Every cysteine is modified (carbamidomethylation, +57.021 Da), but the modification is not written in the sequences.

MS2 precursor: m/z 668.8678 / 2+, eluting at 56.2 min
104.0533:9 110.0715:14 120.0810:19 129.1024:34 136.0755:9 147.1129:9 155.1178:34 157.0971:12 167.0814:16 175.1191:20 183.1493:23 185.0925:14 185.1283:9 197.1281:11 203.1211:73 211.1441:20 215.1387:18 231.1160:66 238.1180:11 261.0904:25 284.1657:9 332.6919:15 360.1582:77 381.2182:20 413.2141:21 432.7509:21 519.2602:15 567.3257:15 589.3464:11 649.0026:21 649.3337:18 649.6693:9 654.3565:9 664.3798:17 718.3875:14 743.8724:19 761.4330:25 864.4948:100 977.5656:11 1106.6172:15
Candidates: {"VMEIPIQLHEK": "secure, 99%"}
PTMs: none
Calculated mass: 1335.7221 Da
Precursor error: -0.8 ppm
Source protein: Glycosyl transferase, group 2 family protein (MXAN_1944, Q1DAZ1)
Location: 196-206
Observed mass: 1335.721 Da
Identified fragments: y1 +K at 147.1129 | y3 +HE at 413.2141 | y5 +QL at 654.3565 | y7 +PI at 864.4948 | y7²⁺ at 432.7509 | y9 +EI at 1106.6172 | b2 +VM at 231.1160 | b3 +E at 360.1582 | y1-H2O at 129.1024 | a2 at 203.1211 | internal IP-CO at 183.1493 | internal IP at 211.1441 | internal ME at 261.0904 | internal PIQLH at 589.3464 | internal PIQLHE at 718.3875 | immonium M at 104.0533 | immonium H at 110.0715

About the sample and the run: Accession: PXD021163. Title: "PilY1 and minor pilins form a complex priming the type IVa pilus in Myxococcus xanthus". Taxonomy: Myxococcus xanthus DK 1622. Sample details: strain: DK1622 derivative. The protease used was trypsin. Acquired on Q Exactive.